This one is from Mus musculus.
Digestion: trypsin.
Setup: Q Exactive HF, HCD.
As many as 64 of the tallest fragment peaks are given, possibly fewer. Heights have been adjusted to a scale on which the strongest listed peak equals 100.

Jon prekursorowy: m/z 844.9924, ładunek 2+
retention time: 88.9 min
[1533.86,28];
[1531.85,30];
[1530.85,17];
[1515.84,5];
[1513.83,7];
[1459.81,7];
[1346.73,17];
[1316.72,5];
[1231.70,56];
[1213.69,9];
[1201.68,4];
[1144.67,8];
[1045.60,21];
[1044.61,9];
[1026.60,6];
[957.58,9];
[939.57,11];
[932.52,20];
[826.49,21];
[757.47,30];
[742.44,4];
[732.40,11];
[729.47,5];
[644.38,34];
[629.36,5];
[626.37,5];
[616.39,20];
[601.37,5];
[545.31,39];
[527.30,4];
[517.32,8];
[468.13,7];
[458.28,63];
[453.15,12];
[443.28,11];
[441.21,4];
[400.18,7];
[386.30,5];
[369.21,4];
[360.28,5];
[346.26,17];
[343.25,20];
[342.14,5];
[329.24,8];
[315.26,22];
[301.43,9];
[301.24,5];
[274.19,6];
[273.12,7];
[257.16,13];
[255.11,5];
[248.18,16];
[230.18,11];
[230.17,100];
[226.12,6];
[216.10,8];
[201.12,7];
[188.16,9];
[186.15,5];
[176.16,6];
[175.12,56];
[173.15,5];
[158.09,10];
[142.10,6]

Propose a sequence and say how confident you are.
[+229.1629]-LDSVLSLSQGSVVR - 0.99

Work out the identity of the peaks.
158.09: y1-NH3
175.12: y1
201.12: LS internal
216.10: SQ internal
230.17: whole tag
255.11: SQG-H2O internal
257.16: y2-NH3
273.12: SQG internal
274.19: y2
315.26: a1
343.25: b1
458.28: b2
527.30: b3-H2O
545.31: b3
616.39: a4
626.37: b4-H2O
644.38: b4
729.47: a5
732.40: y7
757.47: b5
826.49: b6-H2O
932.52: y9
939.57: b7-H2O
957.58: b7
1026.60: b8-H2O
1044.61: b8
1045.60: y10
1144.67: y11
1213.69: y12-H2O
1231.70: y12
1316.72: b11
1346.73: y13

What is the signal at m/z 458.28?
For m/z 458.28, the assignment is b2: the first 2 residues (LD), charge 1+.

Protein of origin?
Syntabulin (Sybu, Q8BHS8), residues 589 to 602.

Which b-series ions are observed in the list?
b1, b2, b3, b4, b5, b7, b8 and b11.

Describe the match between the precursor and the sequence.
The expected m/z is 844.9908, making the error +1.8 ppm.